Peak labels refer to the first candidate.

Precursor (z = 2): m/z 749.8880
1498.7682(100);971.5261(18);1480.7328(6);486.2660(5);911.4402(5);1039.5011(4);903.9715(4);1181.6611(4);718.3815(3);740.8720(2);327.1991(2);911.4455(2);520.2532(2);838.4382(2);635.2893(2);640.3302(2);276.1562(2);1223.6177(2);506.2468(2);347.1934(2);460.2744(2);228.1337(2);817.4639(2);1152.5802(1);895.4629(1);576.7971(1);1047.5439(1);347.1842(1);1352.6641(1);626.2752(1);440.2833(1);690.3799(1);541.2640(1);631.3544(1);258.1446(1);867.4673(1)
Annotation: 276.16: y2; 347.19: y3; 460.27: y4; 506.25: b3; 635.29: b4; 911.44: b6; 1039.50: b7; 520.25: b7++; 1152.58: b8; 576.80: b8++; 1223.62: b9; 1352.66: b10; 258.14: y2-H2O; 740.87: p-H2O++; 1498.77: p
Assignment: RYWELYQLAEK
Confidence: confident
Monoisotopic mass: 1497.7616 Da
Mass error: -0.1 ppm
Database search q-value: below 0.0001
From protein: Tryptophan 2,3-dioxygenase (kynA, Q9A4E8)
Observed mass: 1497.761 Da

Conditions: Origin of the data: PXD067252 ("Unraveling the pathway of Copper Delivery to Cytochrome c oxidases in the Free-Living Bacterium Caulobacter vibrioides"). The sample was prepared from Caulobacter vibrioides NA1000. Sample conditions: strain: NA1000; material: whole cells. The proteins were cleaved with trypsin. Recorded on timsTOF Pro.